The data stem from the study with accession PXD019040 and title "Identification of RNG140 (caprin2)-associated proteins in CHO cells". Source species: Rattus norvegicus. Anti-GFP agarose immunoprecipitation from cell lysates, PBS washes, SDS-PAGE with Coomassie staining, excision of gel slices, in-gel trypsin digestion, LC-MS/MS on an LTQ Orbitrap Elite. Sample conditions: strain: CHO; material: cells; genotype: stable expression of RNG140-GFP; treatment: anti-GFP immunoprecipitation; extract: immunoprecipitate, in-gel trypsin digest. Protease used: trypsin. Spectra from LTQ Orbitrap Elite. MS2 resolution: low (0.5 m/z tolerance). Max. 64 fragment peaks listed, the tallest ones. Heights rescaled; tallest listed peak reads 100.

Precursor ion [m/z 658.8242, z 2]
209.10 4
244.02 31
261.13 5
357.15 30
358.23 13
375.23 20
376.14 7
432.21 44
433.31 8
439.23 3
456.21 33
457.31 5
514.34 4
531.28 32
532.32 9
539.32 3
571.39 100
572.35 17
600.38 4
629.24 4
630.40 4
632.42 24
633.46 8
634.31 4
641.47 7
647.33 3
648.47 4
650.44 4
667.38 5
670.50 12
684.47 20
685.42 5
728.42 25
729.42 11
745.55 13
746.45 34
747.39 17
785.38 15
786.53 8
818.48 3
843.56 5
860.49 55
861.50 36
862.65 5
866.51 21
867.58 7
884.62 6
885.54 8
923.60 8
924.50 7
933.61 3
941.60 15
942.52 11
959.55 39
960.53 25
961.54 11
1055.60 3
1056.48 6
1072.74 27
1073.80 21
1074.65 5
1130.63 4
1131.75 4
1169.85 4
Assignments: 375.23 is y4; 571.39 is y6 +PV; 670.50 is y7 +V; 785.38 is y8 +D; 884.62 is y9 +V; 532.32 is b5; 647.33 is b6 +D; 746.45 is b7 +V; 843.56 is b8 +P; 1130.63 is b11 +VTS; 866.51 is y9-H2O; 514.34 is b5-H2O; 629.24 is b6-H2O; 728.42 is b7-H2O; 376.14 is y4 iso1; 572.35 is y6 iso1; 729.42 is b7-H2O iso1; 747.39 is b7 iso1; 786.53 is y8 iso1; 867.58 is y9-H2O iso1
Proposed peptide: SM[Oxidation]TPVDVPVTSPA [highly likely, 95%]
Theoretical neutral mass: 1315.6330 Da | Mass error: +0.7 ppm | Protein match: Caprin family member 2 (Caprin2, A0ABK0M449) | Location: 961-973 | Organism: Rattus norvegicus | Observed mass: 1315.634 Da | Cleavage: one end was not made by the enzyme